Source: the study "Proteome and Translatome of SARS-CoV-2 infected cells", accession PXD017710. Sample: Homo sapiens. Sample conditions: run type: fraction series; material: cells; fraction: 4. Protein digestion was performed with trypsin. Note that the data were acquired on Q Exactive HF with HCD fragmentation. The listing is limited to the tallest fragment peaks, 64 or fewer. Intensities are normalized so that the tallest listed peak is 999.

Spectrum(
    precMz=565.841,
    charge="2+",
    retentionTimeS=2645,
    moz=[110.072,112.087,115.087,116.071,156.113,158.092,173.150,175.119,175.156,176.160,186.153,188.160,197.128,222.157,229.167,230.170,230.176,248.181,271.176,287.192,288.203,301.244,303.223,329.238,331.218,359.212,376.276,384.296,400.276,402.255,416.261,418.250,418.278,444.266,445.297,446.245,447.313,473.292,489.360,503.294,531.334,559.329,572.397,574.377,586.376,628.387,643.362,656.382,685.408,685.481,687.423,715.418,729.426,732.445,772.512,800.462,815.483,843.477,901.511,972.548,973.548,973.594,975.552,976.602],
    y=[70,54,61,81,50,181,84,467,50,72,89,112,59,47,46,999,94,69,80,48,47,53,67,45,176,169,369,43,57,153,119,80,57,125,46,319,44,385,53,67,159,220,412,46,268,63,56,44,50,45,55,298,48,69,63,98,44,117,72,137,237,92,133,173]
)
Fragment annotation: 175.119 = y1; 288.203 = y2; 416.261 = y3; 729.426 = y6; 800.462 = y7; 331.218 = b1; 402.255 = b2; 473.292 = b3; 586.376 = b4; 715.418 = b5; 843.477 = b6; 158.092 = y1-NH3; 271.176 = y2-NH3; 303.223 = a1; 445.297 = a3; 687.423 = a5; 815.483 = a6; 112.087 = immonium R-NH3; 230.170 = tag ion
Best candidate: (tmt)-TAALEQLR 0.99
Modifications: a TMT 6/10/11-plex tag on the N-terminus; Calculated monoisotopic mass: 1129.6658 Da; Share of listed intensity explained: 45%; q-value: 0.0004; Protein: AT-rich interactive domain-containing protein 3B (ARID3B, Q8IVW6); Residues: 418-425; Protein's organism: Homo sapiens; Measured neutral mass: 1129.667 Da